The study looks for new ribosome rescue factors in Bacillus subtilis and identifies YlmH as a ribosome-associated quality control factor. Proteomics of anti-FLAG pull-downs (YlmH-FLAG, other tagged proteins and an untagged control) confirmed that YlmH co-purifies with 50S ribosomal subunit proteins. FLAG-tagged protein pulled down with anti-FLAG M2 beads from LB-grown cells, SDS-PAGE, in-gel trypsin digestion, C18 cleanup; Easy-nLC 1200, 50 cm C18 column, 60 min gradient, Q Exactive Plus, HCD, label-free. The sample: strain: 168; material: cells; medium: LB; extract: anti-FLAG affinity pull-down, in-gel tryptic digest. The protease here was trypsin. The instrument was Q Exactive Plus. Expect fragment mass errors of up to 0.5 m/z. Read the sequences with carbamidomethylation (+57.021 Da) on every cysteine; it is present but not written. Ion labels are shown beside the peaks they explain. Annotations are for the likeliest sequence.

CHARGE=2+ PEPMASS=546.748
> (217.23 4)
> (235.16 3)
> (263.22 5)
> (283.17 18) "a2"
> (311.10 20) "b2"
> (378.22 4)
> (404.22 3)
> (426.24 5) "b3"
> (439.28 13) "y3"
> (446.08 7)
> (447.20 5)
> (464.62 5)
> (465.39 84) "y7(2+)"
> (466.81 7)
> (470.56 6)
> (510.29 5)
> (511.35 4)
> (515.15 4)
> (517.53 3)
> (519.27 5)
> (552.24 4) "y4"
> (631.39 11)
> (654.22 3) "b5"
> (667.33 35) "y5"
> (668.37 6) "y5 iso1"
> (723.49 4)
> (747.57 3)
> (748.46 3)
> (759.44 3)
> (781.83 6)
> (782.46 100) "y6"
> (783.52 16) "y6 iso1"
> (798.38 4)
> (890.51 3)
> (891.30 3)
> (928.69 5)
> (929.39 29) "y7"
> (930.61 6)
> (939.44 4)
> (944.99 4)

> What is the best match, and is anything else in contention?
1. YFDDIYEK (near certain, 99%)

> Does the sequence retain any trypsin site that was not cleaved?
None.

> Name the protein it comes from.
Nucleoside triphosphate pyrophosphohydrolase (mazG, A0AAX3RL52), residues 54 to 61.

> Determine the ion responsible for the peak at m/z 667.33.
The peak at m/z 667.33 is y5: the last 5 residues (DIYEK), charge 1+.